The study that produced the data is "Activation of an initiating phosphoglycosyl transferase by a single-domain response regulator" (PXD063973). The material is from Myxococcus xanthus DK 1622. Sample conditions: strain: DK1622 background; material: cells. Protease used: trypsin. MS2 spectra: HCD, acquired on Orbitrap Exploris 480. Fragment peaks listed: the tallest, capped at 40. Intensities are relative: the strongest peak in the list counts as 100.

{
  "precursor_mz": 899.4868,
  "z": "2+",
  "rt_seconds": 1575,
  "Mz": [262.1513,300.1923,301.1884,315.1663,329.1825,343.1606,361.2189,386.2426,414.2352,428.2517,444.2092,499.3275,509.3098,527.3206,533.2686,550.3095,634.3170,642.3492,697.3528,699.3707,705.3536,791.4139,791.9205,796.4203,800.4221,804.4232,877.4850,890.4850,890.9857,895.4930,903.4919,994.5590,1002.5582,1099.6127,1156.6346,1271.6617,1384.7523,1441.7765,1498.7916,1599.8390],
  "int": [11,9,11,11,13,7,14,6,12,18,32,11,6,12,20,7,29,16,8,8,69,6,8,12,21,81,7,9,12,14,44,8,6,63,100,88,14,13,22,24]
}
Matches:
#1 VVTGGLDGPVVVATGDVSR (firm, 99%)
Precursor error: -2.3 ppm
From protein: Polyketide synthase type I (MXAN_3619, Q1D6B7)
Location: 1426-1444
Protein's organism: Myxococcus xanthus
Marked peaks: 1156.6346 (y12); 1271.6617 (y13); 804.4232 (y8); 705.3536 (y7); 1099.6127 (y11); 903.4919 (y9); 634.3170 (y6); 1599.8390 (y17); 1498.7916 (y16); 800.4221 (y17(2+)); 533.2686 (y5); 642.3492 (b7); 1384.7523 (y14); 895.4930 (b10); 361.2189 (y3); 329.1825 (TGGL internal); 1441.7765 (y15); 890.9857 (precursor-NH3(2+)); 414.2352 (b5); 527.3206 (b6); 796.4203 (b9); 499.3275 (a6); 315.1663 (VTGG internal); 262.1513 (y2); 890.4850 (precursor-H2O(2+)); 300.1923 (b3); 791.9205 (y17-H2O(2+) 13C); 994.5590 (b11); 699.3707 (b8); 877.4850 (b10-H2O); 550.3095 (y11(2+)); 343.1606 (GGLD internal); 791.4139 (y17-H2O(2+)); 1002.5582 (y10); 509.3098 (b6-H2O); 386.2426 (a5)